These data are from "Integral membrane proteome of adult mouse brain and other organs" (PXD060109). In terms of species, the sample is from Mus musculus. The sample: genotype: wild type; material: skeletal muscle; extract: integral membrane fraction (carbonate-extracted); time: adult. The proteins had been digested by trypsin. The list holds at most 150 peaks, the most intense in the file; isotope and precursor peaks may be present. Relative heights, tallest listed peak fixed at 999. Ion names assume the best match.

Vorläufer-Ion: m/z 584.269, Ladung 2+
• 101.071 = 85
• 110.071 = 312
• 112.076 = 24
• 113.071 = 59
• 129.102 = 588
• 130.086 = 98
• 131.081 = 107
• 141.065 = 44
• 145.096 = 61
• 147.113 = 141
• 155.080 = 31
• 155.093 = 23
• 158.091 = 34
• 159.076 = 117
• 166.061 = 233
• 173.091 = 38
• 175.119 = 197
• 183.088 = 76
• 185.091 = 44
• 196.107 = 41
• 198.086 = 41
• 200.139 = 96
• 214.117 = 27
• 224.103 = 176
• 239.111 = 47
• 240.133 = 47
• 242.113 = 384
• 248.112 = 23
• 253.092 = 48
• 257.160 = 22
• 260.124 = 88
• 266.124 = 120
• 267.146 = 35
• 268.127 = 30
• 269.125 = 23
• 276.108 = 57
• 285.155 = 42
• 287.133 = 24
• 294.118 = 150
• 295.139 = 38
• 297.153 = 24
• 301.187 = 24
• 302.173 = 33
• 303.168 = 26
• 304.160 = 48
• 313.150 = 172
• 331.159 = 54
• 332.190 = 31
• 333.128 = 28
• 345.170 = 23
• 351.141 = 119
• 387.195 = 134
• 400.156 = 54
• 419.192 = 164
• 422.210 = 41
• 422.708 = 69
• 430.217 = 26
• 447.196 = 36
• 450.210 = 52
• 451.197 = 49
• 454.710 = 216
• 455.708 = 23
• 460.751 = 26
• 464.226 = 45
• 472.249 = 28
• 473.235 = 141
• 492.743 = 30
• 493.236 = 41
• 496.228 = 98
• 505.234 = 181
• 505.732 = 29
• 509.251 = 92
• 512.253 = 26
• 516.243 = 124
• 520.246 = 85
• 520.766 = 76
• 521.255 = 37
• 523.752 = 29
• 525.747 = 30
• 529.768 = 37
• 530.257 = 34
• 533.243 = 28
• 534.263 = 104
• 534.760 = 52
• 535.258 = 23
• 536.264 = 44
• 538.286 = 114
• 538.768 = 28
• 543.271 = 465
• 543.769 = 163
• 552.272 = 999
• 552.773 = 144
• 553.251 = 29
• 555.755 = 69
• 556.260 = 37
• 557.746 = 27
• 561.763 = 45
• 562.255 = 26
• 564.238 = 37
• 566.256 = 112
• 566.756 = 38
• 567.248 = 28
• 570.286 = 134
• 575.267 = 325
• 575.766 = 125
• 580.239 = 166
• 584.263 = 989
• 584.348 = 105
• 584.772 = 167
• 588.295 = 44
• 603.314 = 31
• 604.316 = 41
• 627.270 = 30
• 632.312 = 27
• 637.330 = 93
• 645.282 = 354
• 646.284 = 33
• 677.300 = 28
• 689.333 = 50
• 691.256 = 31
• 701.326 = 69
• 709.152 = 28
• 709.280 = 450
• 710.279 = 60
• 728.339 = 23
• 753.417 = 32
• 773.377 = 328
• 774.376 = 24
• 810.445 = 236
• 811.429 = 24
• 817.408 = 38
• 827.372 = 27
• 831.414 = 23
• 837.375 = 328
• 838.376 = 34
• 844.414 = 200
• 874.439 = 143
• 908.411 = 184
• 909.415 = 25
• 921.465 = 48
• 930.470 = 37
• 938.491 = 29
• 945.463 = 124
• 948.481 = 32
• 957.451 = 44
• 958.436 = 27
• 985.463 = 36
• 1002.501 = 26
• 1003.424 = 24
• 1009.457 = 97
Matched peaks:
175.12,y1 +R
304.16,y2 +E
451.20,y3 +M[Oxidation]
580.24,y4 +E
709.28,y5 +E
837.38,y6 +K
419.19,y6++
908.41,y7 +A
454.71,y7++
1009.46,y8 +T
505.23,y8++
555.76,y9++ +T
159.08,b2 +GT
260.12,b3 +T
331.16,b4 +A
588.30,b6 +KE
158.09,y1-NH3
287.13,y2-NH3
387.20,y3-CH4SO
516.24,y4-CH4SO
645.28,y5-CH4SO
773.38,y6-CH4SO
844.41,y7-CH4SO
422.71,y7-CH4SO++
945.46,y8-CH4SO
473.24,y8-CH4SO++
496.23,y8-H2O++
141.07,b2-H2O
242.11,b3-H2O
313.15,b4-H2O
570.29,b6-H2O
131.08,a2
303.17,a4
552.27,precursor-CH4SO++
575.27,precursor-H2O++
301.19,int TAK
505.73,y8++ 13C
552.77,precursor-CH4SO++ 13C
556.26,y9++ 13C
575.77,precursor-H2O++ 13C
646.28,y5-CH4SO 13C
710.28,y5 13C
774.38,y6-CH4SO 13C
838.38,y6 13C
909.42,y7 13C
Hits:
#1 GTTAKEEM[Oxidation]ER (confidence 99%)
Calculated mass: 1166.5238 Da; Intensity explained: 46%; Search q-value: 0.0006; Protein match: Succinate dehydrogenase cytochrome b560 subunit, mitochondrial (Sdhc, Q9CZB0); Organism: Mus musculus; Measured neutral mass: 1166.523 Da; Termini: one end was not made by the enzyme; Residues the ladder does not order: none